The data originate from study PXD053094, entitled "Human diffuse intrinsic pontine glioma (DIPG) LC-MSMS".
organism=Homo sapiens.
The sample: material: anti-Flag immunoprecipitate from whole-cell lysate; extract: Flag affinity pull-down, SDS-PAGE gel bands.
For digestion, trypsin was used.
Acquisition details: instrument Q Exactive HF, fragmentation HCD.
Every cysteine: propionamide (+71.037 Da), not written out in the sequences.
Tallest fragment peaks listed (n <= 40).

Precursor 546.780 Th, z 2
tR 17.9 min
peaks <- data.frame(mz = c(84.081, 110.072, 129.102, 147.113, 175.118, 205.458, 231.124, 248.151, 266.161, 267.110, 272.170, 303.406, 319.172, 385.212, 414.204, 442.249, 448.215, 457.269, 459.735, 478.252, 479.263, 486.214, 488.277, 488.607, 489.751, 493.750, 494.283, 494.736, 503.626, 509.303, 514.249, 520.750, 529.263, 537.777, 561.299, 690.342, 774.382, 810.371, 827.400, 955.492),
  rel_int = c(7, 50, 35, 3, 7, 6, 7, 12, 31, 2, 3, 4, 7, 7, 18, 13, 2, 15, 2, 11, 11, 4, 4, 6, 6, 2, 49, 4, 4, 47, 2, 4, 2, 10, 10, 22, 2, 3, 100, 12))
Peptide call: HKHEIESGR (0.99)
Chemical formula: C45H73N17O15 | Monoisotopic mass: 1091.5472 Da | Backbone bonds with an ion: 7 of 8 | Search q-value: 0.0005 | Protein's organism: Homo sapiens
Ions assigned:
827.400: y7
110.072: imm. H
266.161: b2
690.342: y6
414.204: y7^2+
955.492: y8
248.151: b2-18
478.252: y8^2+
537.777: precursor-18^2+
561.299: y5
84.081: imm. K-17
175.118: y1
319.172: y3
385.212: b3-18
810.371: y7-17
774.382: b6
267.110: int HE
514.249: b4-18
448.215: y4